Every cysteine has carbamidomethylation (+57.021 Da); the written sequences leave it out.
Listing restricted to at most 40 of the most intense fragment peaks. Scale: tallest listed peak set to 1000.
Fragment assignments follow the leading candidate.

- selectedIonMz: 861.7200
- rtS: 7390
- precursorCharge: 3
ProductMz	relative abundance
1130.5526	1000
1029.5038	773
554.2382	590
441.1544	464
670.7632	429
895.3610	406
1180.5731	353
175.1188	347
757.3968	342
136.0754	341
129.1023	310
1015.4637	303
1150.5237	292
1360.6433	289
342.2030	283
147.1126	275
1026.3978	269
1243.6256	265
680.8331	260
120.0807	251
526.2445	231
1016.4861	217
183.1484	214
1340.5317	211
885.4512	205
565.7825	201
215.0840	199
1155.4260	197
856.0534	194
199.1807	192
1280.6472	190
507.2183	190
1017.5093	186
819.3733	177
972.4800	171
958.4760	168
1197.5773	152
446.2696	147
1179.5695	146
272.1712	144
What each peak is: 175.12 = y1, 441.15 = b3, 446.27 = y4, 526.24 = a4, 554.24 = b4, 565.78 = y11^2, 670.76 = b11^2, 757.40 = y7, 856.05 = parent-NH3^3, 885.45 = y8, 895.36 = b7, 972.48 = y9, 1015.46 = y19^2, 1026.40 = b8, 1029.50 = y10, 1130.55 = y11, 1243.63 = y12, 1340.53 = b11
Peptide: (+42.01)-M(+15.99)NHLPEDMENALTGSQSSHASLR
Probability correct: 99%
Modifications: acetylation on the N-terminus and oxidation on M1 | Elemental formula: C104H167N33O40S2 | Calculated mass: 2582.1489 Da | Mass error: -4.2 ppm | Bonds covered: 12 of 22 | Protein's organism: Homo sapiens | Observed mass: 2582.138 Da | Residues the ladder does not order: M1-H3, P5-D7, E9-A11, S17-H19, A20-L22

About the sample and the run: The sample originates from Homo sapiens. Experimental condition: run type: fraction series; strain: HEK293; material: cells; dose: 250 µg peptide; fraction: 03. The protease used was trypsin. Fragmentation method: HCD.